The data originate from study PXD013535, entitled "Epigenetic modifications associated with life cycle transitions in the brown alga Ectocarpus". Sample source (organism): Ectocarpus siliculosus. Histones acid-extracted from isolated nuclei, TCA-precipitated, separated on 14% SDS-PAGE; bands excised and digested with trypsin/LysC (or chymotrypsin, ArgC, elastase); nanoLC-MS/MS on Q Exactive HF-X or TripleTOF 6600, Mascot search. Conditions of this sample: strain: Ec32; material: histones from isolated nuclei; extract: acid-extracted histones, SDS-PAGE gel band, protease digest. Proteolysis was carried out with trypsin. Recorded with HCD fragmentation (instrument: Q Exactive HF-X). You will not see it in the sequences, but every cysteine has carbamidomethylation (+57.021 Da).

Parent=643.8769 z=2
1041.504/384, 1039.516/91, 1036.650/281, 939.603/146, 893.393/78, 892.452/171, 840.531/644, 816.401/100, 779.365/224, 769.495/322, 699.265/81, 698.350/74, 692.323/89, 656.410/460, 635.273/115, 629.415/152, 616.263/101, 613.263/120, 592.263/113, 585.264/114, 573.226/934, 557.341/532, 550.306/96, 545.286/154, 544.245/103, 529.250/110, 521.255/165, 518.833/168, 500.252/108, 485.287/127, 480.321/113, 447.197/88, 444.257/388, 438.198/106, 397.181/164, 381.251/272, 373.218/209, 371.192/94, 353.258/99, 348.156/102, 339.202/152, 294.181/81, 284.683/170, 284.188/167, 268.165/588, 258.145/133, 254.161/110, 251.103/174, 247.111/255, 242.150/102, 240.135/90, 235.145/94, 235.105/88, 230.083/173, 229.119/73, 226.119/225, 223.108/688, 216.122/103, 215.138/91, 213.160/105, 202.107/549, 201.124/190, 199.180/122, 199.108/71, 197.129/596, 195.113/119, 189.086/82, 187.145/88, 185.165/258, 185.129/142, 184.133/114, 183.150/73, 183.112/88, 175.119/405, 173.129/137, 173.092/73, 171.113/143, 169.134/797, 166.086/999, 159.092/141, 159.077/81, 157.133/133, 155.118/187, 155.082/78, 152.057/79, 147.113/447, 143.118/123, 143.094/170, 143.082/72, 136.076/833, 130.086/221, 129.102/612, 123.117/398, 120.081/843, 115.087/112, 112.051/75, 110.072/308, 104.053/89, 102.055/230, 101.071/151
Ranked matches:
  SYPVALVLAPTR: 0.99
PTMs: none | Molecular formula: C60H99N15O16 | Monoisotopic mass: 1285.7394 Da | Precursor mass error: -0.1 ppm | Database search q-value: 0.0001 | Measured neutral mass: 1285.739 Da | Stretches of unproven order: S1-Y2, P10-T11
Fragment annotation: immonium Y 136.076, y1 175.119, a2 223.108, b2 251.103, int PVA 268.165, b3 348.156, y3 373.218, int PVAL 381.251, y4 444.257, int PVALV 480.321, b5-H2O 500.252, y10 2+ 518.833, y5 557.341, y6 656.410, y7 769.495, y8 840.531, y9 939.603, y10 1036.650
Probably mixed in: RGMSIM[+15.9949]NSFINDVFER [z=3] - b5 545.286, b6 692.323, y6 779.365, y7 892.452, b8 893.393, y8 1039.516